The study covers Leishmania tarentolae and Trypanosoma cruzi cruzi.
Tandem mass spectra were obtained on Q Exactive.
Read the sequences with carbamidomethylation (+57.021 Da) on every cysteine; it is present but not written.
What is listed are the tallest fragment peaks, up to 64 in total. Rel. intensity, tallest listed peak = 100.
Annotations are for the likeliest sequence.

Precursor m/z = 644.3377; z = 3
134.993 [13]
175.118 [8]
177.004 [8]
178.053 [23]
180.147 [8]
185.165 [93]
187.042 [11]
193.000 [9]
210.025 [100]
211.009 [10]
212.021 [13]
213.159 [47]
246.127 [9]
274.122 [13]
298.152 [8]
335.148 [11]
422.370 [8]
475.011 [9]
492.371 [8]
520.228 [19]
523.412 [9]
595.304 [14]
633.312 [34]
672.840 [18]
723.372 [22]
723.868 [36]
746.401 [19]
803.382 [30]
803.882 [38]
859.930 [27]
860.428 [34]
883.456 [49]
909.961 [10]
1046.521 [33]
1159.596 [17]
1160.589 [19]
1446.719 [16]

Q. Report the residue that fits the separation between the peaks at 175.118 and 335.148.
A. With a residue mass of 160.031, cysteine (C) with carbamidomethylation matches the gap of 160.030.

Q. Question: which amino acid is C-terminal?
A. R, arginine.

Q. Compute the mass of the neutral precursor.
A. 1929.991 Da, found by subtracting 1.00728 from the m/z and multiplying the difference by 3.

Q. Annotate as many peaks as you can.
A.
mz,ion
175.118,y1 +R
335.148,y2 +C
520.228,y4 +NA
633.312,y5 +L
746.401,y6 +I
883.456,y7 +H
1046.521,y8 +Y
1159.596,y9 +L
672.840,y11^2 +GQ
723.372,y12^2 +T
803.382,y13^2 +C
859.930,y14^2 +L
213.159,b2 +LV
185.165,a2
246.127,int. LC-28
274.122,int. LC
723.868,y12^2 M+1
803.882,y13^2 M+1
860.428,y14^2 M+1
1160.589,y9 M+1

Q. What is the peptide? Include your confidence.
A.
* LVLCTGQLYHILNACR: 0.99

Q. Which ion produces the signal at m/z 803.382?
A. m/z 803.382, ion y13^2, the last 13 residues (CTGQLYHILNACR), charge 2+.

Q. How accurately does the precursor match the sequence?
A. From the calculated m/z, 644.3378, an error of -0.2 ppm follows.